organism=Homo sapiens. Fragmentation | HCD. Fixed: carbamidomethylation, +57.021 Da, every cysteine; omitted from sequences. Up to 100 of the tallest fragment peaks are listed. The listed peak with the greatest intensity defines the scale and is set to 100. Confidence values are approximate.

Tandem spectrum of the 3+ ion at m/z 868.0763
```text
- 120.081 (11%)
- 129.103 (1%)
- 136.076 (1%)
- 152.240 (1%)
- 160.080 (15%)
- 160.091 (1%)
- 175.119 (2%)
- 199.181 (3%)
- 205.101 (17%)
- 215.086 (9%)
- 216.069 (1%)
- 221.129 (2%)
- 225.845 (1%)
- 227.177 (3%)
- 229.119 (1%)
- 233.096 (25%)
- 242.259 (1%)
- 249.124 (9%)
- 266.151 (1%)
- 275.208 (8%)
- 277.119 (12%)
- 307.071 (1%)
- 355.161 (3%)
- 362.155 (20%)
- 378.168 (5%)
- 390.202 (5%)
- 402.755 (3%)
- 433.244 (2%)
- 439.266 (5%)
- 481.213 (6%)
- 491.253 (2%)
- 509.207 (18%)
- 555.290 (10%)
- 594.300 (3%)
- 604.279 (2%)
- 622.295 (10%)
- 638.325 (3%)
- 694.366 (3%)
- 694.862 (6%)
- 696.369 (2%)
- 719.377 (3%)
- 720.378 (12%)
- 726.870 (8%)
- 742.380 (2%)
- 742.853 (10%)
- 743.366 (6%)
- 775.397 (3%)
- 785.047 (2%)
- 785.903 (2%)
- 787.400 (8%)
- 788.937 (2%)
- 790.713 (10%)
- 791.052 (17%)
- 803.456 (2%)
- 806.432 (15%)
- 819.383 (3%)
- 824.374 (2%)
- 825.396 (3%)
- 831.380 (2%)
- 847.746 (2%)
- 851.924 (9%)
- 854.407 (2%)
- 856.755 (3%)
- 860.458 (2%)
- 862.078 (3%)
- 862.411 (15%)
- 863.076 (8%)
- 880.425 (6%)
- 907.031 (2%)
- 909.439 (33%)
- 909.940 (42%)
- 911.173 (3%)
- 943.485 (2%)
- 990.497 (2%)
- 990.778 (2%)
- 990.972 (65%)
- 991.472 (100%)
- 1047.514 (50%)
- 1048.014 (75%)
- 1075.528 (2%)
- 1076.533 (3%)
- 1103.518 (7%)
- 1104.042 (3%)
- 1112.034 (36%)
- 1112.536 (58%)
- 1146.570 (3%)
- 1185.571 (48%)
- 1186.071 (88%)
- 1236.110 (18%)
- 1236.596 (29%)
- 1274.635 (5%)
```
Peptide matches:
* MTFELYDEWIQASNVQEQDKK - 99%
Modifications: none | Chemical formula: C115H172N28O39S | Theoretical neutral mass: 2601.2057 Da | Share of listed intensity explained: 78% | Backbone bonds with an ion: 13 of 20 | Neutral mass: 2601.207 Da
Assigned peaks: 120.081 imm. F | 129.103 y1-H2O | 136.076 imm. Y | 205.101 a2 | 215.086 b2-H2O | 233.096 b2 | 275.208 y2 | 362.155 b3-H2O | 378.168 internal TFE | 390.202 internal FEL | 481.213 a4 | 491.253 internal TFEL | 509.207 b4 | 594.300 a5 | 604.279 b5-H2O | 622.295 b5 | 694.366 y12++ | 694.862 y12++ M+1 | 775.397 y6 | 787.400 y13++ | 790.713 y19+++ | 791.052 y19+++ M+1 | 851.924 y14++ | 862.078 precursor-H2O+++ | 862.411 precursor-NH3+++ | 909.439 y15++ | 909.940 y15++ M+1 | 990.972 y16++ | 991.472 y16++ M+1 | 1047.514 y17++ | 1048.014 y17++ M+1 | 1075.528 y9 | 1076.533 y9 M+1 | 1103.518 y18-NH3++ | 1112.034 y18++ | 1112.536 y18++ M+1 | 1146.570 y10 | 1185.571 y19++ | 1186.071 y19++ M+1 | 1274.635 y11